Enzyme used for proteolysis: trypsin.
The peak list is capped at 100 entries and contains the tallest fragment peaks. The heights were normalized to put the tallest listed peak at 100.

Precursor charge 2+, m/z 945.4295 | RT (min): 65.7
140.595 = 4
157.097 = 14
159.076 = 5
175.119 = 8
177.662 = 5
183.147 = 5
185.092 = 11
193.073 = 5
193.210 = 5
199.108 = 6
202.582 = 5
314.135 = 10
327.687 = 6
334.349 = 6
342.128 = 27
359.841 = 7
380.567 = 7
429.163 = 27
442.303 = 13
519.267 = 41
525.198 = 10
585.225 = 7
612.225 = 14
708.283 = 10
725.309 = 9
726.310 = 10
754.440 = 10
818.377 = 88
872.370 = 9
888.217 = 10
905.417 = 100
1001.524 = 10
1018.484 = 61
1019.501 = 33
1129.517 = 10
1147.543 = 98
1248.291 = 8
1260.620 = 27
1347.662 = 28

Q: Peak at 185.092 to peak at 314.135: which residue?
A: Observed 129.043, residue mass 129.043, matched to glutamate (E).

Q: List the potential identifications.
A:
  SPEDNSIELSPSDSAWR - near certain, 99%

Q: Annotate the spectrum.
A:
y8: 905.417
y10: 1147.543
y7: 818.377
y9: 1018.484
y4: 519.267
y12: 1347.662
internal PED: 342.128
y11: 1260.620
b4: 429.163
a2: 157.097
b6-18: 612.225
b2: 185.092
y10-18: 1129.517
b5-18: 525.198
b3: 314.135
b7-18: 725.309
b8: 872.370
y1: 175.119
internal SA: 159.076

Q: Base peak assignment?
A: You are looking at y8 at m/z 905.417, which corresponds to the last 8 residues (SPSDSAWR), charge 1+.